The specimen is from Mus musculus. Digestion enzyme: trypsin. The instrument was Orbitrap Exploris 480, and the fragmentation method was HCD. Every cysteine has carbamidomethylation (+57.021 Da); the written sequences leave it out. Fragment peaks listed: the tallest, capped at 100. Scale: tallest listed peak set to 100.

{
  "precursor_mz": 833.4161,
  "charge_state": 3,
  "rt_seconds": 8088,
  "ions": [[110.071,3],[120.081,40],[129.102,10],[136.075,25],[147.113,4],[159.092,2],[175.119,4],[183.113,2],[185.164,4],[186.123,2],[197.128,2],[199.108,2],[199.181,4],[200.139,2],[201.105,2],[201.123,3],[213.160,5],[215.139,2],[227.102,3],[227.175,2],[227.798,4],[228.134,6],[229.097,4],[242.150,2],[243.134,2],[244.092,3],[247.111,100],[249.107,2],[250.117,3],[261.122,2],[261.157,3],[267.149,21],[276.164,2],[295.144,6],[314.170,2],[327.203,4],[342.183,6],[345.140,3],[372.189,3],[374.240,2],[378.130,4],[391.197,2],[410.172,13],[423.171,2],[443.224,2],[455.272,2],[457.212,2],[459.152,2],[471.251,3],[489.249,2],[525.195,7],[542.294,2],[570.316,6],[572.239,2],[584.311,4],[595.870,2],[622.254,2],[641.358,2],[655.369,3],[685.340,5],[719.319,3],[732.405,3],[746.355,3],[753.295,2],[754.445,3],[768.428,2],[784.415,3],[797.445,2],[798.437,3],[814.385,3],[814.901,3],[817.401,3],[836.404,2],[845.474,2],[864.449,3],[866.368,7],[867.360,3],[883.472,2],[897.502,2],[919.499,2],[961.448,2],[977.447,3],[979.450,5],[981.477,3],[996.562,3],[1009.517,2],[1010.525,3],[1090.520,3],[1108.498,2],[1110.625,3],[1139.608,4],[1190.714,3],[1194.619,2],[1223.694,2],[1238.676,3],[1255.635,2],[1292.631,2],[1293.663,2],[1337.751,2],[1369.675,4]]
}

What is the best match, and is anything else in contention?
FFDDPMLLELAKQDVVLNYPM [99%]

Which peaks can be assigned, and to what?
247.111: y2, 295.144: b2, 410.172: b3, 525.195: b4, 622.254: b5, 753.295: b6, 866.368: b7, 979.450: b8, 1108.498: b9, 1292.631: b11, 961.448: b8-H2O, 267.149: a2, 185.164: VL-CO internal, 199.181: LL-CO internal, 200.139: AK internal, 213.160: VL internal, 215.139: LE-CO internal, 227.175: LL internal, 228.134: LN internal, 243.134: LE internal, 244.092: QD internal, 261.122: YP internal, 314.170: ELA internal, 327.203: VLN internal, 342.183: PML internal, 372.189: KQD internal, 378.130: FDD internal, 391.197: LNY internal, 443.224: AKQD internal, 457.212: DPML internal, 459.152: DDPM internal, 584.311: PMLLE internal, 120.081: imm F, 136.075: imm Y

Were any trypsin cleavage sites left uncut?
Yes; the enzyme missed 1, after K12.

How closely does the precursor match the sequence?
Against the calculated m/z of 833.4164, the error is -0.3 ppm.